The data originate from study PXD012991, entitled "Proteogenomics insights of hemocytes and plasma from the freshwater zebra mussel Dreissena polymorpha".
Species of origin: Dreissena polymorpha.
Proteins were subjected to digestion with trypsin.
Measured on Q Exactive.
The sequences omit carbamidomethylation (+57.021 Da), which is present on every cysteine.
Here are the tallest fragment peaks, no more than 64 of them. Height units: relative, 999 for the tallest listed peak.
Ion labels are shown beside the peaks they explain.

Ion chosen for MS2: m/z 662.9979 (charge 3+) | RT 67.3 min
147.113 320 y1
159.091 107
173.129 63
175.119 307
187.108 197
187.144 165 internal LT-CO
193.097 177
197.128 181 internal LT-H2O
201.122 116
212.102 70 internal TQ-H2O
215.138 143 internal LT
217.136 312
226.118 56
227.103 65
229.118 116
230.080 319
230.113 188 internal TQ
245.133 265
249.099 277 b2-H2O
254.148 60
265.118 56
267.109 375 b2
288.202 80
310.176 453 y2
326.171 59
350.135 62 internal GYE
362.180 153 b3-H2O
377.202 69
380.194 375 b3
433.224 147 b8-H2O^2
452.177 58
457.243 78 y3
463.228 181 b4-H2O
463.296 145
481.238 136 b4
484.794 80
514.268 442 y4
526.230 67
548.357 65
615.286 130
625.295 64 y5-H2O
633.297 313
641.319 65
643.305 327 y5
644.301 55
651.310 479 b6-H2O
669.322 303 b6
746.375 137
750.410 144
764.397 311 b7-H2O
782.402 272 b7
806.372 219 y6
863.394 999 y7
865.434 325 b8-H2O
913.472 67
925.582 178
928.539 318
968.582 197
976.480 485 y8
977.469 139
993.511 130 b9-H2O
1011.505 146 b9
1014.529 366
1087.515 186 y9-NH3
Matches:
1. EHLTSTLTQLGYEGFYK	secure
Modifications: none; Explained intensity: 62%; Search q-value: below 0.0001; Protein match: Endonuclease/exonuclease/phosphatase domain-containing protein (DPMN_046475, A0A9D4D6V4); Protein's organism: Dreissena polymorpha; Order not fixed by the main ion series: E1-H2, S5-T6, T8-Q9